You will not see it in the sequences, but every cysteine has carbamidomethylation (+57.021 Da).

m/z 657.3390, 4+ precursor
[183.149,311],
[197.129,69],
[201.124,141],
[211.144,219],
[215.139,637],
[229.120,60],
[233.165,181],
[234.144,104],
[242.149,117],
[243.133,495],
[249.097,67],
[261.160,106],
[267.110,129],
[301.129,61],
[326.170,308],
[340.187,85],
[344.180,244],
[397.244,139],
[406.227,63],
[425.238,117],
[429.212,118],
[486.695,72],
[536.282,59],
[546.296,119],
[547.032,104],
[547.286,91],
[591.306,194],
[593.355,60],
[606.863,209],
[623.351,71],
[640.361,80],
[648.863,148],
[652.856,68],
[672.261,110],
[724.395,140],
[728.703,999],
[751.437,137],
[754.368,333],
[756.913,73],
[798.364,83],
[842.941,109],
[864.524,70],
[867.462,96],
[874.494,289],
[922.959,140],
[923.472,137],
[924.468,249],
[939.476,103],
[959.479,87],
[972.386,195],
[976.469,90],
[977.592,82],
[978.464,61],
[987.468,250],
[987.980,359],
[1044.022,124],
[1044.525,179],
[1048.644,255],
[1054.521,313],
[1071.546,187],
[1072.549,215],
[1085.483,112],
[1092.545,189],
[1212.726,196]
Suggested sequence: LETVPLECGDYHPLKPITVTESK [99%]
Modifications: only the fixed ones
Theoretical neutral mass: 2625.3360 Da
Precursor error: -3.5 ppm
Matched intensity: 52%
Backbone bonds with an ion: 11 of 22
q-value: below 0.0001
Neutral mass: 2625.327 Da
Order not shown by the fragments: L1-E2, G9-D10, Y11-H12, P13-K15, P16-E21, S22-K23
Fragment ions:
[183.149,311] [int PL-CO],
[197.129,69] [int VP],
[201.124,141] [int TV],
[211.144,219] [int PL],
[215.139,637] [a2+],
[229.120,60] [?],
[233.165,181] [?],
[234.144,104] [y2+],
[242.149,117] [?],
[243.133,495] [b2+],
[249.097,67] [?],
[261.160,106] [?],
[267.110,129] [?],
[301.129,61] [int YH],
[326.170,308] [b3-H2O+],
[340.187,85] [int PLE],
[344.180,244] [b3+],
[397.244,139] [?],
[406.227,63] [?],
[425.238,117] [b4-H2O+],
[429.212,118] [?],
[486.695,72] [?],
[536.282,59] [?],
[546.296,119] [?],
[547.032,104] [?],
[547.286,91] [?],
[591.306,194] [?],
[593.355,60] [?],
[606.863,209] [y11++],
[623.351,71] [?],
[640.361,80] [?],
[648.863,148] [?],
[652.856,68] [?],
[672.261,110] [int PLECGD],
[724.395,140] [?],
[728.703,999] [y19+++],
[751.437,137] [?],
[754.368,333] [?],
[756.913,73] [y13++],
[798.364,83] [?],
[842.941,109] [y15++],
[864.524,70] [?],
[867.462,96] [?],
[874.494,289] [y8+],
[922.959,140] [y16++],
[923.472,137] [?],
[924.468,249] [?],
[939.476,103] [?],
[959.479,87] [?],
[972.386,195] [?],
[976.469,90] [?],
[977.592,82] [?],
[978.464,61] [y17-H2O++],
[987.468,250] [y17++],
[987.980,359] [?],
[1044.022,124] [y18++],
[1044.525,179] [y18++ 13C],
[1048.644,255] [?],
[1054.521,313] [?],
[1071.546,187] [?],
[1072.549,215] [?],
[1085.483,112] [?],
[1092.545,189] [y19++],
[1212.726,196] [y11+]

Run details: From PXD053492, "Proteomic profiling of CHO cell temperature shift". The sample material stems from Cricetulus griseus. Recorded for this sample: strain: CHO-K1 (monoclonal antibody producing); material: cells; medium: SFM-II; treatment: temperature shift to 31 °C. Protease used: trypsin. Instrument: Orbitrap Eclipse (fragmentation by HCD).